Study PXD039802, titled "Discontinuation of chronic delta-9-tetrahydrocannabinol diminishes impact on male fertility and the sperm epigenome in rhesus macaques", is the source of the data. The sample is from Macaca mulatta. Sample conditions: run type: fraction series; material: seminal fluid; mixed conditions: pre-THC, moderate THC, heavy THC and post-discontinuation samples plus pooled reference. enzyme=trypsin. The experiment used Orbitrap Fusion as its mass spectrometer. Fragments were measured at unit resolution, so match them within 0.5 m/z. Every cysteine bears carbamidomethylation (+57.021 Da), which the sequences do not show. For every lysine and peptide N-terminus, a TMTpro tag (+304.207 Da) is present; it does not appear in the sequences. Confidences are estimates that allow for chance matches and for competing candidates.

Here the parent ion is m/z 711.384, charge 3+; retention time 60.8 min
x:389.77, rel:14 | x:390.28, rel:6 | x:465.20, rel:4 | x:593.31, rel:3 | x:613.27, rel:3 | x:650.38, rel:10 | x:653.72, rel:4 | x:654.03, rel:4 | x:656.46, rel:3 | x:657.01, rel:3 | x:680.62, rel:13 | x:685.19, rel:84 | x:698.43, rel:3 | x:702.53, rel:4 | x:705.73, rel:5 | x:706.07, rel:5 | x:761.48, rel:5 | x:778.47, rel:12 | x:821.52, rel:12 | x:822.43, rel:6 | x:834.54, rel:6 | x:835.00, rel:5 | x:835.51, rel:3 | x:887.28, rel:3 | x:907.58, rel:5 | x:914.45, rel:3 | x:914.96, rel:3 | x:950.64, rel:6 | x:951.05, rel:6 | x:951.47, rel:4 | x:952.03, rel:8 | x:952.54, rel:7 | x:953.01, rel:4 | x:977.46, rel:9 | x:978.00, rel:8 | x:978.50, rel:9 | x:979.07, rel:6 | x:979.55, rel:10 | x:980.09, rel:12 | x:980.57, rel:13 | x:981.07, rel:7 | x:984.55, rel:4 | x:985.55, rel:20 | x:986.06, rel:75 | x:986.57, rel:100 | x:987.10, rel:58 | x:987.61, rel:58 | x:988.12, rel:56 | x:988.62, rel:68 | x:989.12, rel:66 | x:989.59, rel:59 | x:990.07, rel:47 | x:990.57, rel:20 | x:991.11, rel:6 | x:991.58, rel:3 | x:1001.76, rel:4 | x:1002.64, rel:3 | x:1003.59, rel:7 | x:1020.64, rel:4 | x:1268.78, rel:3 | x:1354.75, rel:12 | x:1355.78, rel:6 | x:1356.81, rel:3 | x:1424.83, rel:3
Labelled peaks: 778.47 is y4, 389.77 is y4++, 907.58 is y5, 1020.64 is y6, 656.46 is y8++, 1424.83 is y9, 834.54 is y11++, 465.20 is b1, 593.31 is b2, 821.52 is b4, 984.55 is b5, 1354.75 is b8, 979.55 is b11++, 822.43 is b4 13C, 1355.78 is b8 13C
Peptide: CQDLYQLEGNKR, probability 90%
Formula: C79[13C]14H152N22[15N]4O28S
Calculated mass: 2131.1341 Da
Bond coverage: 9 of 11
Order not shown by the fragments: G9-K11